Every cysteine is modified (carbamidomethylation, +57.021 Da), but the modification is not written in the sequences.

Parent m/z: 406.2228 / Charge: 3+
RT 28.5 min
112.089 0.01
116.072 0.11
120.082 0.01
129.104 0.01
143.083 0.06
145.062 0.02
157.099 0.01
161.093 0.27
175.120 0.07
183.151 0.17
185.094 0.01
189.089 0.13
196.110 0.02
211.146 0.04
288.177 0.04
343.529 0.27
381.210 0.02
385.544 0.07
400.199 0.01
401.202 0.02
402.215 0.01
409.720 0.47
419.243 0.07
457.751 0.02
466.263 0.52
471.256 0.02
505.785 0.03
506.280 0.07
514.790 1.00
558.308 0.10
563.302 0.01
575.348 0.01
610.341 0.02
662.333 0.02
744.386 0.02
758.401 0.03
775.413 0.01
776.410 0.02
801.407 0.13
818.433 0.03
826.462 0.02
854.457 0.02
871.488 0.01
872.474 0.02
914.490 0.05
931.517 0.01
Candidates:
* TSPLGGERPFR: near certain, 99%
Modified residues: none
Monoisotopic mass: 1215.6360 Da
Cleavages seen: 8 of 10
Protein match: LIM and calponin homology domains-containing protein 1 (LIMCH1, Q9UPQ0)
Position in protein: 302-312
Protein's organism: Homo sapiens
Assignments:
112.089 0.01 <imm R-NH3>
116.072 0.11 <?>
120.082 0.01 <imm F>
129.104 0.01 <?>
143.083 0.06 <?>
145.062 0.02 <?>
157.099 0.01 <int SP-CO>
161.093 0.27 <a2>
175.120 0.07 <y1>
183.151 0.17 <int PL-CO>
185.094 0.01 <int SP>
189.089 0.13 <b2>
196.110 0.02 <?>
211.146 0.04 <int PL>
288.177 0.04 <y4++>
343.529 0.27 <y9+++>
381.210 0.02 <y6++>
385.544 0.07 <?>
400.199 0.01 <int GGER>
401.202 0.02 <y7-NH3++>
402.215 0.01 <y3-NH3>
409.720 0.47 <y7++>
419.243 0.07 <y3>
457.751 0.02 <y8-NH3++>
466.263 0.52 <y8++>
471.256 0.02 <?>
505.785 0.03 <y9-H2O++>
506.280 0.07 <y9-NH3++>
514.790 1.00 <y9++>
558.308 0.10 <y10++>
563.302 0.01 <?>
575.348 0.01 <y4>
610.341 0.02 <int PLGGER>
662.333 0.02 <?>
744.386 0.02 <y6-NH3>
758.401 0.03 <?>
775.413 0.01 <?>
776.410 0.02 <?>
801.407 0.13 <y7-NH3>
818.433 0.03 <y7>
826.462 0.02 <?>
854.457 0.02 <?>
871.488 0.01 <?>
872.474 0.02 <?>
914.490 0.05 <y8-NH3>
931.517 0.01 <y8>

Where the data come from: Source species: Homo sapiens. Note that fragmentation was by HCD.